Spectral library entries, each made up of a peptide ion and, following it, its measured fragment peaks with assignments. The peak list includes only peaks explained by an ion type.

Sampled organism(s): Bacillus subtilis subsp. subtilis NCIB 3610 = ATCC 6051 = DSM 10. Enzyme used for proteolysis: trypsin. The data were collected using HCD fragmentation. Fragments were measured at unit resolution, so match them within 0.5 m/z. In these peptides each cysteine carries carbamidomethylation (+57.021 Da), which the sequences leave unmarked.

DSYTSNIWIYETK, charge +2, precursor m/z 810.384
202.89 21 b2
230.13 23 y2-18
248.15 83 y2
348.16 64 b3-18
377.20 51 y3
449.08 32 b4-18
467.11 29 b4
540.24 100 y4
650.19 19 b6-18
653.28 42 y5
839.33 55 y6
952.39 17 y7
Match confidence: near certain, 99%

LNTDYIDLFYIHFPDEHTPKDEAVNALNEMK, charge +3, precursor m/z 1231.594
211.07 17 b2-17
228.19 70 b2
278.14 40 y2
311.15 15 b3-18
329.12 22 b3
407.13 15 y3
426.16 17 b4-18
444.19 47 b4
521.21 42 y4
522.30 13 y4+i
579.18 28 a5
589.18 21 b5-18
607.17 46 b5
608.14 18 b5+i
634.26 26 y5
703.30 18 b6-17
705.24 21 y6
720.21 13 b6
729.90 24 y13^2
819.34 34 y7
820.30 14 y7+i
835.29 21 b7
904.55 18 y16-18^2
913.48 24 y16^2
931.34 16 b8-17
1019.98 100 y18^2
1067.62 15 b17^2
1078.43 16 b9-17
1095.56 13 b9
1118.48 47 y10
1161.84 79 y20^2
Match confidence: near certain, 99%

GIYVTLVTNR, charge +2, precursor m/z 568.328
272.10 6 y2-17
289.19 15 y2
334.13 39 b3
373.03 6 y3-17
390.15 24 y3
405.25 6 a4
433.20 7 b4
489.19 40 y4
490.17 8 y4+i
516.16 8 b5-18
534.13 5 b5
540.20 8 y9^2
559.23 5 precursor-18^2
602.28 38 y5
603.39 6 y5+i
685.25 4 y6-18
703.29 100 y6
704.30 27 y6+i
802.38 35 y7
803.42 12 y7+i
965.42 27 y8
966.50 9 y8+i
Match confidence: near certain, 99%